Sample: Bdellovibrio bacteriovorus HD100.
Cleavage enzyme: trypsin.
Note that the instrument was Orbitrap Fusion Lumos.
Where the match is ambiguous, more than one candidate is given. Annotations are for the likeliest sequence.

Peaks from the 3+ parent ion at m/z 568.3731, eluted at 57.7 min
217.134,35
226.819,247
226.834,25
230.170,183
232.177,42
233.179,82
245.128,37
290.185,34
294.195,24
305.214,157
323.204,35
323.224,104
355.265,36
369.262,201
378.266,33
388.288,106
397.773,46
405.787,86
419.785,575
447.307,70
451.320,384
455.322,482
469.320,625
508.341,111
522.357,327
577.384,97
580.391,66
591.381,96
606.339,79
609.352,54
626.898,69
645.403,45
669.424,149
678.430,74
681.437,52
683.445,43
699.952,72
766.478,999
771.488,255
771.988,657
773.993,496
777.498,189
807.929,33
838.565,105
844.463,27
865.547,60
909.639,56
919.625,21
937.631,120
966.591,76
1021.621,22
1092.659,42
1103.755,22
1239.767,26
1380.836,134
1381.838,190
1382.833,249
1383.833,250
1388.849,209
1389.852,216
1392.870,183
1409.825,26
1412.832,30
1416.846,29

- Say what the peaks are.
  766.478 -> y4, 469.320 -> b3^2, 419.785 -> b2^2, 451.320 -> y1, 522.357 -> y2, 369.262 -> b1^2, 305.214 -> whole tag, 669.424 -> y3, 937.631 -> b3, 838.565 -> b2, 591.381 -> b5^2, 966.591 -> y6, 626.898 -> b6^2, 865.547 -> y5, 909.639 -> a3, 919.625 -> b3-H2O

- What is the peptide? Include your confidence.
  (tmtpro)-K(tmtpro)TVPFAK(tmtpro), probability 0.99

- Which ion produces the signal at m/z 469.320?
  The signal at m/z 469.320 corresponds to b3^2, namely the first 3 residues (KTV), charge 2+.

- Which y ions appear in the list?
  y1, y2, y3, y4, y5 and y6.